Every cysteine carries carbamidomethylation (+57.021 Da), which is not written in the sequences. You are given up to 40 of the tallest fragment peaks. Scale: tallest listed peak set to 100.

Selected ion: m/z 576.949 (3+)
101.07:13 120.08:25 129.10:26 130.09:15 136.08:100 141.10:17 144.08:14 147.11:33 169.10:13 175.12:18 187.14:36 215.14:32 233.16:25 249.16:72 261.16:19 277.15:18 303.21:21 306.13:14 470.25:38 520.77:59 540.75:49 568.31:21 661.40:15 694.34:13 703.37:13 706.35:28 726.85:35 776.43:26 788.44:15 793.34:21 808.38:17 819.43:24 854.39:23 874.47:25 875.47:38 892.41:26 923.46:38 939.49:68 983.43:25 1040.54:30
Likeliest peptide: LYGAQCIGYEGVDKR [0.90]
Mods: only the fixed ones | Monoisotopic mass: 1727.8301 Da | Matched intensity: 30% | Backbone bonds with an ion: 6 of 14
Assignments:
175.12 y1
303.21 y2
703.37 y6
923.46 y8
726.85 y13++
808.38 y14++
277.15 b2
249.16 a2
101.07 immonium Q
136.08 immonium Y

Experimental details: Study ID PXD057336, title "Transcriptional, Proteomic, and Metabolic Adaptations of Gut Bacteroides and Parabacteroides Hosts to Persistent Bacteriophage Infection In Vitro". Protease used: trypsin. These are HCD spectra acquired on Orbitrap Exploris 480.